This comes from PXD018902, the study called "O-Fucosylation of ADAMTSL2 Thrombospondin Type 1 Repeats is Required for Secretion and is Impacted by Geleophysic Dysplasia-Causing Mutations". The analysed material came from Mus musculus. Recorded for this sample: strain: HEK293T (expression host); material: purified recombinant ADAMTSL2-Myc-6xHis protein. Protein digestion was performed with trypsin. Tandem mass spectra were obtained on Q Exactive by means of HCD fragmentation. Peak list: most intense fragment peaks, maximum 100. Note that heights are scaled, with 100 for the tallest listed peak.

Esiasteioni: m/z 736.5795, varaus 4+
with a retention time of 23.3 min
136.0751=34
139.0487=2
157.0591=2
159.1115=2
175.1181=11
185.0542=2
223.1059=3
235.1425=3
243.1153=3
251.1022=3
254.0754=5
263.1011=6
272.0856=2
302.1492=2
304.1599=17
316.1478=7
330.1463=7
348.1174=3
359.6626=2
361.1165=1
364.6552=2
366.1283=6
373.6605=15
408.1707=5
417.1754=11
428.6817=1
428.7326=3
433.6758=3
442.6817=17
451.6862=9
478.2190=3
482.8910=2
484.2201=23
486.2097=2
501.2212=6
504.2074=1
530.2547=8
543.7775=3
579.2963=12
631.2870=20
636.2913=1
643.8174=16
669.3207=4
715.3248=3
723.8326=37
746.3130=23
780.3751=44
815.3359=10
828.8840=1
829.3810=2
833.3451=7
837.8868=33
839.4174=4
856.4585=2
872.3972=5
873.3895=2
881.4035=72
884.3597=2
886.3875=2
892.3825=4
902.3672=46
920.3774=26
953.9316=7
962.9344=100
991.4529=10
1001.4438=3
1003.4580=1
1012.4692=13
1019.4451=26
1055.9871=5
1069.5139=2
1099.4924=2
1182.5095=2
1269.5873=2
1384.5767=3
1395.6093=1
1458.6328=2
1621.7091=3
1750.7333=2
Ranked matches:
  M[Oxidation]LS[Dehydrated]PGFDSSVYSDLC[Carbamidomethyl]EATEAVRPEER (confidence 0.75)
Measured neutral mass: 2942.289 Da
Matched peaks:
immonium Y	136.0751
y1	175.1181
YS-28 internal	223.1059
b2-18	243.1153
YS internal	251.1022
FD internal	263.1011
a3	302.1492
y2	304.1599
SDL internal	316.1478
b3	330.1463
YSD-18 internal	348.1174
C[Carbamidomethyl]EA internal	361.1165
YSD internal	366.1283
PGFD internal	417.1754
y7(2+)	428.7326
y12(3+)	482.8910
b5	484.2201
PGFDS internal	504.2074
y4	530.2547
y9(2+)	543.7775
y10(2+)	579.2963
b6	631.2870
y11(2+)	643.8174
y12-17(2+)	715.3248
y12(2+)	723.8326
b7	746.3130
y13(2+)	780.3751
b8-18	815.3359
y14-18(2+)	828.8840
y14-17(2+)	829.3810
b8	833.3451
y14(2+)	837.8868
y7	856.4585
y15-18(2+)	872.3972
y15(2+)	881.4035
a9	892.3825
b9-18	902.3672
b9	920.3774
y16-18(2+)	953.9316
y16(2+)	962.9344
a10	991.4529
b10-18	1001.4438
y17-18(2+)	1003.4580
y17(2+)	1012.4692
b10	1019.4451
y18(2+)	1055.9871
y9-17	1069.5139
y19(2+)	1099.4924
b11	1182.5095
b13	1384.5767